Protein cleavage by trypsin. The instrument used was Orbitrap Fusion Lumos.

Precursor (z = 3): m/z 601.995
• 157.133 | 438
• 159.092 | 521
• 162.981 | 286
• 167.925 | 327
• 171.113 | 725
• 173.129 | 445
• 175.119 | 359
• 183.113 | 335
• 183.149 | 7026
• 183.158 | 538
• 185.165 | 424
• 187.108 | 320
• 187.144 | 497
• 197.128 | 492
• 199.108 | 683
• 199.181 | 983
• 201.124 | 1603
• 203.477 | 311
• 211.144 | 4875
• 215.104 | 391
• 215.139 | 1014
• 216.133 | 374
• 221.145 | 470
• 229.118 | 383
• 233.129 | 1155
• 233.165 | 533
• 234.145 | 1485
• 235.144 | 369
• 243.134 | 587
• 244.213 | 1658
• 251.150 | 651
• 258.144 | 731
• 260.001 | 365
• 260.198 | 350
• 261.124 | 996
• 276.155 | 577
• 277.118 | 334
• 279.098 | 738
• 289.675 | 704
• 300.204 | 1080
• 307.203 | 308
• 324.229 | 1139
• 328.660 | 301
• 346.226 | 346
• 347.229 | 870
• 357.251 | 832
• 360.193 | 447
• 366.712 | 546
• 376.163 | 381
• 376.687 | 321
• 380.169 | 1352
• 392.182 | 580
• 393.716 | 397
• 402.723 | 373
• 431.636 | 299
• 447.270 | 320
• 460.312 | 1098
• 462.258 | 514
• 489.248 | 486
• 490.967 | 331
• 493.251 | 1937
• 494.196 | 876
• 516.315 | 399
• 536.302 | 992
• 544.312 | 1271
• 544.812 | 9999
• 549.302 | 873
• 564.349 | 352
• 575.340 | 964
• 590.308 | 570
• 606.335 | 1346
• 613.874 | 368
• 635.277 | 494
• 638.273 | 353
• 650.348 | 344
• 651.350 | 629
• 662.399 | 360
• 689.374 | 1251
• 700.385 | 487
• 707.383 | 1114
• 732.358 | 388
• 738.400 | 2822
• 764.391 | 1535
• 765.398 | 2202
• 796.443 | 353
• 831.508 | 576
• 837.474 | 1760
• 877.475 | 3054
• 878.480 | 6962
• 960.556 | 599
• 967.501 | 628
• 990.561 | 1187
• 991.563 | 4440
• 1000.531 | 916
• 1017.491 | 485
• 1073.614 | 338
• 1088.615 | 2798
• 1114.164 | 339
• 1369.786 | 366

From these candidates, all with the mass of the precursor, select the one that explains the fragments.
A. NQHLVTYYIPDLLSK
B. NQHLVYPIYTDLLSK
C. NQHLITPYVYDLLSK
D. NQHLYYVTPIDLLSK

C = NQHLITPYVYDLLSK.

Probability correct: 0.99
Fragment assignments: {"y2-18": 216.133, "y2": 234.145, "y3": 347.229, "b3": 380.169, "b7-18^2+": 393.716, "b7^2+": 402.723, "y4": 460.312, "b4": 493.251, "y9^2+": 549.302, "y5": 575.340, "b5": 606.335, "b6-18": 689.374, "b6": 707.383, "y6": 738.400, "y7": 837.474, "b8": 967.501, "y8": 1000.531}
Likely interfering peptide: IPIINNFLEK [z=2] - b2 211.144, y2 276.155, b3 324.229, y5 650.348, y6 764.391, y7 877.475, y8 990.561